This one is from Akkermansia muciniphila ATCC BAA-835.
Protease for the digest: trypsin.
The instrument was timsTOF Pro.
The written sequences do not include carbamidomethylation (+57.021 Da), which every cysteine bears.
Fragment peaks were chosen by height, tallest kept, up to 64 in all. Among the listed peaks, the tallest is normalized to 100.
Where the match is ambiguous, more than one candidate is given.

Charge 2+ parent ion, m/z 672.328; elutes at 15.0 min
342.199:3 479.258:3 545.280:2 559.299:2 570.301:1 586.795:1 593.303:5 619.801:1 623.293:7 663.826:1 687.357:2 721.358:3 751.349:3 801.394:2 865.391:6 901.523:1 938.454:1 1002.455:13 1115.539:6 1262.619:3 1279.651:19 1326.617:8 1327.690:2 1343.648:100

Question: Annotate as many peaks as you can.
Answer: b3 at 342.20 | b4 at 479.26 | y5-CH4SO at 559.30 | b5 at 593.30 | y5 at 623.29 | y6-CH4SO at 687.36 | b6 at 721.36 | y6 at 751.35 | b7-NH3 at 801.39 | y7 at 865.39 | y8-CH4SO at 938.45 | y8 at 1002.46 | y9 at 1115.54 | parent at 1343.65

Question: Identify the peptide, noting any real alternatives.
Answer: DILHNQPFM[Oxidation]GR [0.95]

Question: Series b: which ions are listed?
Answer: b3, b4, b5 and b6.